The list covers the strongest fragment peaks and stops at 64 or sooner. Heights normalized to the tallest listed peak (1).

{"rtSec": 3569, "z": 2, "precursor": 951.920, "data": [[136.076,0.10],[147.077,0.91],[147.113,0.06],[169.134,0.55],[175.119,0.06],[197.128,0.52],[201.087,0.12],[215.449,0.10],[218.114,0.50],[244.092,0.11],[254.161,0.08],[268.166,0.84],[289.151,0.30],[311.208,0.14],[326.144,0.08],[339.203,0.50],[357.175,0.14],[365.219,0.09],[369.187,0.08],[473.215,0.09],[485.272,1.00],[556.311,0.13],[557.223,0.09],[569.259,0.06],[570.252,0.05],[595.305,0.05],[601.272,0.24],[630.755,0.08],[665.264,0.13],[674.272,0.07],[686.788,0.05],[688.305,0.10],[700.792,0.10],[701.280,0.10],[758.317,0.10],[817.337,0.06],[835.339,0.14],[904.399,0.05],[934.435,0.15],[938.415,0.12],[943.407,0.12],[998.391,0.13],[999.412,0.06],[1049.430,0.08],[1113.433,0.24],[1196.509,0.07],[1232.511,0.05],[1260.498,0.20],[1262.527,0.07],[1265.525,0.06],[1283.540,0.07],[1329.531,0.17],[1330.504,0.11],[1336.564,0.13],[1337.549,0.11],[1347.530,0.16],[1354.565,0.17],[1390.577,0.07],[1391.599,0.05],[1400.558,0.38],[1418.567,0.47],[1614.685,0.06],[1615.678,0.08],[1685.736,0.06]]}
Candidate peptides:
- TSHFQSM(+15.99)YDFSAPVAAQ: 99%
Elemental formula: C84H119N21O28S | Explained intensity: 82% | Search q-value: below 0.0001 | Protein's organism: Ectocarpus siliculosus | Precursor neutral mass: 1901.825 Da
Peak annotations: imm Y (136.076); y1 (147.077); PV-CO internal (169.134); PV internal (197.128); y2-NH3 (201.087); y2 (218.114); APV internal (268.166); y3 (289.151); b3 (326.144); APVA internal (339.203); b4 (473.215); y5 (485.272); y6 (556.311); b9++ (557.223); b5 (601.272); b10++ (630.755); b11-H2O++ (665.264); b11++ (674.272); b6 (688.305); b12-H2O++ (700.792); b12-NH3++ (701.280); b13++ (758.317); b7-H2O (817.337); b7 (835.339); p-NH3++ (943.407); b9-CH4SO (1049.430); b9 (1113.433); b10-CH4SO (1196.509); a10 (1232.511); b10 (1260.498); b11-CH4SO (1283.540); b11-H2O (1329.531); b11-NH3 (1330.504); b11 (1347.530); b12-CH4SO (1354.565); a12 (1390.577); b12-H2O (1400.558); b12 (1418.567); b14 (1614.685); b14 M+1 (1615.678); b15 (1685.736)

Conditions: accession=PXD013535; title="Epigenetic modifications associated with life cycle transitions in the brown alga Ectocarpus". In terms of species, the sample is from Ectocarpus siliculosus. Sample details: strain: Ec32; material: histones from isolated nuclei; extract: acid-extracted histones, SDS-PAGE gel band, protease digest. Proteins were proteolysed with trypsin. The measurements used Q Exactive HF-X as the mass spectrometer and HCD for fragmentation.